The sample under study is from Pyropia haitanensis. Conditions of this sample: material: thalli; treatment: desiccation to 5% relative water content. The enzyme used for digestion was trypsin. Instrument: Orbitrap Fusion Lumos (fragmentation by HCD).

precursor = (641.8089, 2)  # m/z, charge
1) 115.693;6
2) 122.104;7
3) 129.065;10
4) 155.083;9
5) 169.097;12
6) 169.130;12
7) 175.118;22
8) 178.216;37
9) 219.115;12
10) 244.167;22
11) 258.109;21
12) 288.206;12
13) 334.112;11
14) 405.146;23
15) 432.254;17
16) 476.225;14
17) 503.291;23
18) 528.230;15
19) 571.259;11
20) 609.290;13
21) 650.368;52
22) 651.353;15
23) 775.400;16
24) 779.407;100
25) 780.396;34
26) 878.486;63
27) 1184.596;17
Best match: AGEM[Oxidation]VEFASGLR (confidence 99%)
Mods: oxidation on M4 | Formula: C54H87N15O19S | Monoisotopic mass: 1281.6023 Da | Precursor error: +0.7 ppm | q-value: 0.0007 | Source protein: Uncharacterized protein (I4F81_010842, A0ACC3CDJ7) | Protein positions: 90-101 | Measured neutral mass: 1281.603 Da
Fragment assignments:
- y(7), 779.407
- y(8), 878.486
- y(6), 650.368
- b(4), 405.146
- y(5), 503.291
- y(1), 175.118
- b(3), 258.109
- y(4), 432.254
- int. FA, 219.115
- y(2), 288.206
- b(2), 129.065